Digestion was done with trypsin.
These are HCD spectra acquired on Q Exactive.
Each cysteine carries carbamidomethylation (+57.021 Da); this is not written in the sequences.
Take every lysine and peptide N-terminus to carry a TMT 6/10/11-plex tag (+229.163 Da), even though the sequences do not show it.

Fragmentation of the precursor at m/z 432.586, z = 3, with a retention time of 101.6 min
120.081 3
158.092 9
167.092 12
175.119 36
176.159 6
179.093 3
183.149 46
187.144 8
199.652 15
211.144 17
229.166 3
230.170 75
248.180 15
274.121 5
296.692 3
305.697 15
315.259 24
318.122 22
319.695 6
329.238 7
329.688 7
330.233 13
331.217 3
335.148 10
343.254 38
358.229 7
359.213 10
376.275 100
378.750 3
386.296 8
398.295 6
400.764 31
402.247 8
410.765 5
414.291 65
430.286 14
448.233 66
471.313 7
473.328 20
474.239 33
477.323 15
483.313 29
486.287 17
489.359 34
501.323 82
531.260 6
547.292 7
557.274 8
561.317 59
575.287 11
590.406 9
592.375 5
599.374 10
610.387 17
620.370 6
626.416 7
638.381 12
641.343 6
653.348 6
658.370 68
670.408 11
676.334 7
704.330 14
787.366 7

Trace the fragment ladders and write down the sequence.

The uncharged mass of the precursor at m/z 432.586 (3+) is 1294.736 Da.

Stepping through the y ions from the C-terminus, beginning from water plus a proton (19.018):
y1 175.119: +156.101 = R
y2 335.148: +160.029 = C(+57.02)
y3 448.233: +113.085 = L/I
y4 561.317: +113.084 = L/I
y5 658.370: +97.053 = P
Delta (MH+ - last y): 637.37 = a stretch that the mass alone does not identify

With a proton (1.007) as the starting point, the b ladder from the N-terminus reads:
b1 343.254: +342.247 = L/I with the terminal +229.16
b2 414.291: +71.037 = A
b3 501.323: +87.032 = S
b4 638.381: +137.058 = H

The spectrum is assigned to IASHPILCR, calculated mass 1294.738 Da. Caveat: nothing in these steps tells L from I.

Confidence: 0.99
Marked peaks: {"y1-NH3": 158.09, "y1": 175.12, "int(PI-CO)": 183.15, "int(PI)": 211.14, "tag ion": 230.17, "int(LC)": 274.12, "a1": 315.26, "y2-NH3": 318.12, "b4^2": 319.70, "y5^2": 329.69, "y2": 335.15, "b1": 343.25, "b5-H2O^2": 359.21, "a2": 386.30, "b2": 414.29, "y3": 448.23, "a3": 473.33, "b3-H2O": 483.31, "b3": 501.32, "y4": 561.32, "a4": 610.39, "b4-H2O": 620.37, "b4": 638.38, "y5-NH3": 641.34, "y5": 658.37}